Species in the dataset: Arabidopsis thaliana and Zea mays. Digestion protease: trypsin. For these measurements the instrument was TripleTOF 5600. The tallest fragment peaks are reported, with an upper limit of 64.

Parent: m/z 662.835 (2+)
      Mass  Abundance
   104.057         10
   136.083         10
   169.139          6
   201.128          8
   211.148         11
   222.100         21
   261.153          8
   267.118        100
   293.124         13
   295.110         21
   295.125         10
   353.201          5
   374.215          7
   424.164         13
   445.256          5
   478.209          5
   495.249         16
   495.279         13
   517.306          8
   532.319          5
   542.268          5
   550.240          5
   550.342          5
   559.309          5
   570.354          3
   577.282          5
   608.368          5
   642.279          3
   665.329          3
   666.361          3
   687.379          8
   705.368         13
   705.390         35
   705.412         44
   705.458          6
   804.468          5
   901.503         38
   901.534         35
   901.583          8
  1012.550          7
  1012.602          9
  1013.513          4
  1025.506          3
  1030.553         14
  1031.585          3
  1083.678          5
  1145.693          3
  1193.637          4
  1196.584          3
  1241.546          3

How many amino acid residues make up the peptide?
Length: 11 residues.

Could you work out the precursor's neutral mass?
From (m/z − 1.00728) × 2 we get 1323.655 Da.

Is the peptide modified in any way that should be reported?
No, none to report.

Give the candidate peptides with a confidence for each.
MYEPVPLYANK (secure)

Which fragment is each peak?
[(104.057, "a1"), (261.153, "y2"), (267.118, "a2"), (295.110, "b2"), (353.201, "y6^2+"), (424.164, "b3"), (495.249, "y4"), (705.390, "y6"), (804.468, "y7"), (901.503, "y8"), (1012.550, "y9-H2O"), (1013.513, "y9-NH3"), (1030.553, "y9"), (1193.637, "y10")]

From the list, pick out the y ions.
y2, y4, y6, y7, y8, y9 and y10.

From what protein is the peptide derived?
Transmembrane 9 superfamily member (LOC100282600, B6T9C2, Zea mays), residues 34 to 44; it is shared, with other genes numbering 1.

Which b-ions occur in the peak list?
b2 and b3.

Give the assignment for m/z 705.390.
The ion at m/z 705.390 is y6, corresponding to the last 6 residues (PLYANK), charge 1+.